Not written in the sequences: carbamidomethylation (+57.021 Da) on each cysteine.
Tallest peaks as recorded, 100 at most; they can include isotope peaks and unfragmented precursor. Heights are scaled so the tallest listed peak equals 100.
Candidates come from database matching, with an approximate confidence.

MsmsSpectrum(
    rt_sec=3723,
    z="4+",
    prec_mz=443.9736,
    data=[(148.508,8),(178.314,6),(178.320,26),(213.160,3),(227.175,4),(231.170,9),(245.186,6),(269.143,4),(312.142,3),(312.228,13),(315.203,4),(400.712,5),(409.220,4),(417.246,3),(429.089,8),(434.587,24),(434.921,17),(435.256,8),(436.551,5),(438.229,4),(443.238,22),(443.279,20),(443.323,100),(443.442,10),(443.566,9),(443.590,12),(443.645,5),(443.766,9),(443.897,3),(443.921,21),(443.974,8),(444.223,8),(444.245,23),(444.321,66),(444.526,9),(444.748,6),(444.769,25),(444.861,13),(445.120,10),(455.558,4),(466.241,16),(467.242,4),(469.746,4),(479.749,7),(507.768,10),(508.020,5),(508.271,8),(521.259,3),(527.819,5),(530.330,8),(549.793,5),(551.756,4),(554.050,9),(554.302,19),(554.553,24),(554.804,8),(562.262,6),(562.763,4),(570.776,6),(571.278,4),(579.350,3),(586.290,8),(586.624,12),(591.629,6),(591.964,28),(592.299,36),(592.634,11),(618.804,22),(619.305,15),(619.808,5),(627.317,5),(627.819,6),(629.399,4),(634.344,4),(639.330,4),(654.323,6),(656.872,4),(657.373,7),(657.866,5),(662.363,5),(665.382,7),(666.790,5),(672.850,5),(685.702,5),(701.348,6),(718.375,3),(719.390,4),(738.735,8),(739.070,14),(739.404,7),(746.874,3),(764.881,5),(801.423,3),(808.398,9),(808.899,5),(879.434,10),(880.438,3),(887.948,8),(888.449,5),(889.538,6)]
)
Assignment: HGAYLIEHSDLAGFSR - 99%
Modifications: none
Molecular formula: C79H117N23O24
Theoretical neutral mass: 1771.8642 Da
Precursor mass error: +0.6 ppm
Peaks accounted for:
y3 +FSR	409.22
y4 +G	466.24
y5^2+ +A	269.14
y12^2+	672.85
z5	521.26
z6 +L	634.34
z10^2+	551.76
b10^2+	562.26
b11^2+ +L	618.80
b12^2+ +A	654.32
b12^3+	436.55
b13^3+ +G	455.56
c7	801.42
c8^2+ +H	469.75
c10^2+ +SD	570.78
c11^2+ +L	627.32
c14^2+ +AGF	764.88
c15^2+ +S	808.40
precursor^4+	443.97
precursor^3+	591.63
precursor^4+ isotope	444.22
y4 isotope	467.24
b10^2+ isotope	562.76
c10^2+ isotope	571.28
b11^2+ isotope	619.31
b11^2+ 2nd isotope	619.81
c11^2+ isotope	627.82
c15^2+ isotope	808.90

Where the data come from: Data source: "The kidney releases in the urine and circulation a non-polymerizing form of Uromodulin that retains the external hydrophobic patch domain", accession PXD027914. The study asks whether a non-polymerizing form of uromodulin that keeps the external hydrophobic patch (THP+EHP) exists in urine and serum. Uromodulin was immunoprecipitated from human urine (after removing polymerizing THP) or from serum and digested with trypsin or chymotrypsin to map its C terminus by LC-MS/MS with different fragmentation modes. Proteins were subjected to digestion with trypsin. Fragmentation | EThcD.